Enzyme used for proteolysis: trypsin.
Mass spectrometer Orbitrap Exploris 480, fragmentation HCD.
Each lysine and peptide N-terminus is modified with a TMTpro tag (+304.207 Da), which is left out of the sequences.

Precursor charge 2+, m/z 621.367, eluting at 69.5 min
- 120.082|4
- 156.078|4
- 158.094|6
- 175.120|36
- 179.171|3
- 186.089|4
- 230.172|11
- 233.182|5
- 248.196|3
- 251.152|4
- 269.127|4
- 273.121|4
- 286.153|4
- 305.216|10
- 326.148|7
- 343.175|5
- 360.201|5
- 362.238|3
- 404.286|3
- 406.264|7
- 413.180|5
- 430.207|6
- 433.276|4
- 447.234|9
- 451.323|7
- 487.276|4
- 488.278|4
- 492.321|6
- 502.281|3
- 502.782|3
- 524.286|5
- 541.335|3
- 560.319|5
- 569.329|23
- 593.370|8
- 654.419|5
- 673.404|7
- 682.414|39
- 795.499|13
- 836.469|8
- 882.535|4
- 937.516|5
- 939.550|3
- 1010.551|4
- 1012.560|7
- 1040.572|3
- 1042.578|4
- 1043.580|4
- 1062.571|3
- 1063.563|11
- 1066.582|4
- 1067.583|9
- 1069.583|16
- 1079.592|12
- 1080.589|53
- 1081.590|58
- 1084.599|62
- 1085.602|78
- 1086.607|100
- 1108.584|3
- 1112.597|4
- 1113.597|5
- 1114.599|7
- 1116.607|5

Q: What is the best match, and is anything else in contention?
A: TYLISGQR
ID confidence: 99%

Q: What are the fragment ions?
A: 682.414 = b3, 175.120 = y1, 569.329 = b2, 795.499 = b4, 305.216 = cleaved tag, 447.234 = y4, 836.469 = y7, 673.404 = y6, 406.264 = b1, 430.207 = y4-NH3, 158.094 = y1-NH3, 360.201 = y3, 560.319 = y5, 343.175 = y3-NH3, 654.419 = a3, 286.153 = y2-NH3, 273.121 = int(SGQ), 882.535 = b5, 939.550 = b6, 541.335 = a2

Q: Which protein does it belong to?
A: Adenylate cyclase type 9 (Adcy9, P51830), residues 568 to 575.

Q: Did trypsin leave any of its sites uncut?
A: None were missed.